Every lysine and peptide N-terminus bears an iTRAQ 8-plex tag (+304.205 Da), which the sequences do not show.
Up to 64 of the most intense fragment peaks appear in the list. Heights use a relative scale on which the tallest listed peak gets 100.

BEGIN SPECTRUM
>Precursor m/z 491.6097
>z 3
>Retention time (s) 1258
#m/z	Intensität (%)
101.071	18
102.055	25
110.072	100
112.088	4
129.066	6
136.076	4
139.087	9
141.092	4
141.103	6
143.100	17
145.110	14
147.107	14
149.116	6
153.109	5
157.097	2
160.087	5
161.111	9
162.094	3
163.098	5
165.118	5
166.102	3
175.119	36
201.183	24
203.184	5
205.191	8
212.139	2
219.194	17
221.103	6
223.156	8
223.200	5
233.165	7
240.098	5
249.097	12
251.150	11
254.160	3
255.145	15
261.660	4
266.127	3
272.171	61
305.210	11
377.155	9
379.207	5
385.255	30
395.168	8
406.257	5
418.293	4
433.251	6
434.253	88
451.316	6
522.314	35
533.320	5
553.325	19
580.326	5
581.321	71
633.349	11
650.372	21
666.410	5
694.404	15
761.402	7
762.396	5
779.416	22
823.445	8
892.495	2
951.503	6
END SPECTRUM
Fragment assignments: y1 +R at 175.119 | y2 +P at 272.171 | y3 +L at 385.255 | y4 +H at 522.314 | y4++ at 261.660 | y5 +Q at 650.372 | y6 +E at 779.416 | y7 +I at 892.495 | b1 +E at 434.253 | b2 +F at 581.321 | b3 +I at 694.404 | b4 +E at 823.445 | b5 +Q at 951.503 | y2-H2O at 254.160 | y2-NH3 at 255.145 | y5-NH3 at 633.349 | y6-H2O at 761.402 | y6-NH3 at 762.396 | a1 at 406.257 | a2 at 553.325 | a3 at 666.410 | internal-HL-CO at 223.156 | internal-HL at 251.150 | internal-QH at 266.127 | internal-EQH-H2O at 377.155 | internal-QHL at 379.207 | internal-EQH at 395.168 | imm. Q at 101.071 | imm. E at 102.055 | imm. H at 110.072 | imm. R-NH3 at 112.088 | tag ion at 305.210
Top hit: EFIEQHLPR
Conf.: 99%
Chemical formula: C60[13C]7H105N18[15N]O18
Theoretical neutral mass: 1471.8090 Da
Mass error: -1.2 ppm
Matched intensity: 74%
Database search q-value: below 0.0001
Source protein: palmitoyl-protein hydrolase (A0A3Q1EQV5)
Taxon: Acanthochromis polyacanthus
Measured neutral mass: 1471.807 Da
Order not fixed by the main ion series: none

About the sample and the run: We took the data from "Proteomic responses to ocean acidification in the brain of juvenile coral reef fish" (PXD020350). The sample material stems from Acanthochromis polyacanthus. Sample conditions: material: whole brain; time: juvenile, 5 weeks old; extract: protein, tryptic peptides, SCX fractionated; mixed channels: control and elevated CO2 (short-term, long-term, inter-generational) for sensitive and tolerant parental phenotypes. Enzymatic digestion was performed using trypsin. Acquisition instrument: Q Exactive HF.